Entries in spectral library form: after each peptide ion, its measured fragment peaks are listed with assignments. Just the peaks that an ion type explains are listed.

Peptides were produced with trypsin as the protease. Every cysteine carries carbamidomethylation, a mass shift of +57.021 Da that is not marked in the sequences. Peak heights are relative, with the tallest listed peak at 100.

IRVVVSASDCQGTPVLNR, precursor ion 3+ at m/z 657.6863
<159.077, 5> internal SA
<175.119, 8> y(1)
<253.167, 4> b(2)-17
<289.097, 4> internal CQ
<289.162, 8> y(2)
<402.246, 24> y(3)
<468.329, 10> b(4)
<501.315, 6> y(4)
<567.401, 27> b(5)
<598.366, 100> y(5)
<654.430, 10> b(6)
<699.414, 10> y(6)
<725.466, 27> b(7)
<738.428, 9> y(7)-18
<756.437, 57> y(7)
<812.498, 9> b(8)
<884.493, 8> y(8)
<927.527, 41> b(9)
<1087.555, 7> b(10)
Match confidence: 99%

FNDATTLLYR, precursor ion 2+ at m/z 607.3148
<86.096, 17> L/I immonium
<87.055, 1> N immonium
<120.081, 100> F immonium
<136.076, 5> Y immonium
<175.119, 12> y(1)
<215.139, 1> internal TL
<230.078, 5> internal ND
<234.123, 5> a(2)
<245.092, 9> b(2)-17
<262.118, 13> b(2)
<301.114, 3> internal NDA
<321.156, 2> y(2)-17
<338.181, 6> y(2)
<360.118, 6> b(3)-17
<377.146, 14> b(3)
<431.154, 1> b(4)-17
<434.241, 1> y(3)-17
<451.264, 8> y(3)
<564.350, 9> y(4)
<665.397, 17> y(5)
<766.445, 32> y(6)
<837.481, 14> y(7)
<934.497, 3> y(8)-18
<952.511, 27> y(8)
<1066.558, 7> y(9)
Match confidence: 99%

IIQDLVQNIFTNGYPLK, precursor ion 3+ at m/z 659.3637
<86.095, 26> L/I immonium
<87.054, 5> N immonium
<260.192, 8> y(2)
<328.182, 8> internal DLV
<339.234, 5> y(3)-18
<355.231, 6> b(3)
<357.173, 19> internal IQD
<357.244, 64> y(3)
<470.257, 25> b(4)
<520.307, 5> y(4)
<577.340, 10> y(5)
<583.348, 19> b(5)
<682.403, 13> b(6)
<691.380, 16> y(6)
<792.419, 62> y(7)
<792.443, 19> b(7)-18
<793.432, 20> b(7)-17
<810.460, 7> b(7)
<907.499, 8> b(8)-17
<921.479, 5> y(8)-18
<922.485, 9> y(8)-17
<924.502, 19> b(8)
<939.502, 100> y(8)
<1037.605, 7> b(9)
<1052.581, 10> y(9)
<1166.613, 9> y(10)
<1166.651, 8> b(10)-18
<1294.701, 5> y(11)
Match confidence: 99%

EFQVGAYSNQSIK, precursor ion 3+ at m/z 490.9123
<102.055, 3> a(1)
<120.081, 18> F immonium
<129.066, 6> internal GA
<129.102, 8> y(1)-18
<130.086, 11> y(1)-17
<136.076, 100> Y immonium
<147.113, 16> y(1)
<157.097, 2> internal VG
<173.128, 2> internal SI-28
<183.112, 7> internal SI-18
<200.139, 4> internal QV-28
<201.123, 2> internal SI
<202.082, 2> internal SN
<207.112, 7> internal AY-28
<228.133, 4> internal QV
<235.108, 1> internal AY
<243.108, 2> internal NQ
<249.122, 6> a(2)
<259.108, 7> b(2)-18
<260.196, 4> y(2)
<276.135, 6> internal FQ
<330.140, 4> internal SNQ
<347.227, 5> y(3)
<387.166, 20> b(3)-18
<405.178, 6> b(3)
<417.175, 2> internal SNQS
<457.274, 2> y(4)-18
<475.284, 2> y(4)
<486.234, 4> b(4)-18
<543.256, 4> b(5)-18
<561.268, 2> b(5)
<589.331, 6> y(5)
<659.338, 1> y(6)-17
<676.363, 24> y(6)
<821.418, 2> y(7)-18
<839.432, 7> y(7)
Match confidence: 99%

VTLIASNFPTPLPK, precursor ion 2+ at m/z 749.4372
<120.081, 17> F immonium
<129.102, 23> y(1)-18
<130.086, 4> y(1)-17
<147.113, 20> y(1)
<171.113, 5> internal PT-28
<173.129, 51> a(2)
<183.113, 36> b(2)-18
<183.149, 3> internal PL-28
<185.128, 8> internal IA
<187.144, 17> internal TL-28
<199.108, 5> internal PT
<199.180, 34> internal LI-28
<201.123, 27> b(2)
<211.144, 4> internal PL
<215.139, 19> internal TL
<226.155, 10> y(2)-18
<227.175, 10> internal LI
<244.165, 66> y(2)
<272.160, 4> internal IAS
<296.197, 100> b(3)-18
<314.206, 16> b(3)
<328.222, 5> internal TLI
<385.242, 5> internal LIAS
<399.296, 9> a(4)
<409.243, 12> internal PTPL
<420.187, 3> internal ASNF
<427.294, 8> b(4)
<454.303, 39> y(4)
<555.342, 4> y(5)
<634.392, 5> y(6)-18
<652.404, 37> y(6)
<799.475, 15> y(7)
<846.468, 4> b(8)
<913.508, 12> y(8)
<1000.552, 37> y(9)
<1054.554, 10> y(10)-17
<1071.584, 49> y(10)
<1184.665, 15> y(11)
<1297.750, 4> y(12)
Match confidence: 99%